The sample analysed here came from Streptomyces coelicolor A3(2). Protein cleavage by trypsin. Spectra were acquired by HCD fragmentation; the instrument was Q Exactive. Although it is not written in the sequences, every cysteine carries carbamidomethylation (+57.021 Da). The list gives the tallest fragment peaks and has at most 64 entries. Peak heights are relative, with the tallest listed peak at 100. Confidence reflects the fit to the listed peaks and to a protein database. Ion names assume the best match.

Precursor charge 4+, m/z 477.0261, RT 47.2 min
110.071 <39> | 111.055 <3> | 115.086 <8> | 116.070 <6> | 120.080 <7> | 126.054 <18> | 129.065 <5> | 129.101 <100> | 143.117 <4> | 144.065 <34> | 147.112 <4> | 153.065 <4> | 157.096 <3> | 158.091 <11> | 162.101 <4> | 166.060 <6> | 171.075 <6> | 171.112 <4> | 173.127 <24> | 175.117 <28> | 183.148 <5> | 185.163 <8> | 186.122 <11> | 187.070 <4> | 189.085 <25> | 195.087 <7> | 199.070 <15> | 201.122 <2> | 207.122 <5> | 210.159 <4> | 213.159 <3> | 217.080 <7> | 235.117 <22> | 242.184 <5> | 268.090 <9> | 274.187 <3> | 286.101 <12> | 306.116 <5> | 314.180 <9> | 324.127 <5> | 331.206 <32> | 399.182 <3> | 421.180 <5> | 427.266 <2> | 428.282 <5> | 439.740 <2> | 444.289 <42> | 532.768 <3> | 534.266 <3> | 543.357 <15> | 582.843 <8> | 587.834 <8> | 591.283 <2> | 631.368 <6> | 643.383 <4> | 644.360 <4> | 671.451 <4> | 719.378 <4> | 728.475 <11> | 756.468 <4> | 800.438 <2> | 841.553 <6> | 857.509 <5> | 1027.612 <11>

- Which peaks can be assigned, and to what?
  110.071 imm(H), 129.101 int. GV-CO, 143.117 int. IG-CO, 157.096 int. GV, 158.091 y1-NH3, 171.112 int. IG, 173.127 int. SL-CO, 175.117 y1, 185.163 int. VI-CO, 186.122 int. GK, 187.070 int. GE, 189.085 a2, 195.087 int. HG, 199.070 b2-H2O, 201.122 int. SL, 207.122 int. PH-CO, 213.159 int. VI, 217.080 b2, 235.117 int. PH, 242.184 int. LK, 274.187 y2, 286.101 b3-H2O, 306.116 int. HGE-H2O, 314.180 y3-NH3, 324.127 int. HGE, 331.206 y3, 399.182 b4-H2O, 421.180 int. PHGE, 427.266 y4-NH3, 428.282 int. SLKV, 439.740 b8²⁺, 444.289 y4, 532.768 b10²⁺, 534.266 int. PHGEI, 543.357 y5, 582.843 y11²⁺, 591.283 int. PHGEIG, 631.368 y12²⁺, 644.360 b6, 671.451 y6, 728.475 y7, 841.553 y8, 1027.612 y10

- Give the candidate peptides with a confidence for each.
  DTSLKVPHGEIGKVIGVR (confidence 99%)